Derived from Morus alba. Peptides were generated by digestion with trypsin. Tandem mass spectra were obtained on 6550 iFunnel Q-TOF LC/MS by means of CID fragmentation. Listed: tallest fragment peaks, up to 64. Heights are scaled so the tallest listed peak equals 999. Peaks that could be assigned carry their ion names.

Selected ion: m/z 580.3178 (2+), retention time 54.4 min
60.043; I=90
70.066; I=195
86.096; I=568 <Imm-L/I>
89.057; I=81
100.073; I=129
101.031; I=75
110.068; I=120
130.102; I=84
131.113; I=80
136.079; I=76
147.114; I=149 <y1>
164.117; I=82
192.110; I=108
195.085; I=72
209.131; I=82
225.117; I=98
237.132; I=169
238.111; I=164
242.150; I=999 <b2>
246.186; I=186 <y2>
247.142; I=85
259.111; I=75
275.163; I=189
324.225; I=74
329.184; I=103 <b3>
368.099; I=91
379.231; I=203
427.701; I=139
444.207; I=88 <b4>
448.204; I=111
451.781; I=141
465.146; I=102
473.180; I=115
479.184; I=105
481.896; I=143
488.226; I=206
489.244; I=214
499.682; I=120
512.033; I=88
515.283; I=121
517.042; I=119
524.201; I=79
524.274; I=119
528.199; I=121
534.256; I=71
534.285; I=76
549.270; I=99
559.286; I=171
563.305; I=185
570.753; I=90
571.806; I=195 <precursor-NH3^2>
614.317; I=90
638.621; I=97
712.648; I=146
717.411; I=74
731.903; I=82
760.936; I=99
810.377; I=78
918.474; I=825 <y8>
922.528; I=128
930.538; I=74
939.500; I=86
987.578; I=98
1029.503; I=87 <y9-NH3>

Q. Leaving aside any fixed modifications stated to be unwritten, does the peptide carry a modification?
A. No.

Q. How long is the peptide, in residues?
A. 10 residues in total.

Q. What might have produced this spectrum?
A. IQSDLDELVK
Probability correct: 95%

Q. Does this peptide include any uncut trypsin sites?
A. It has none.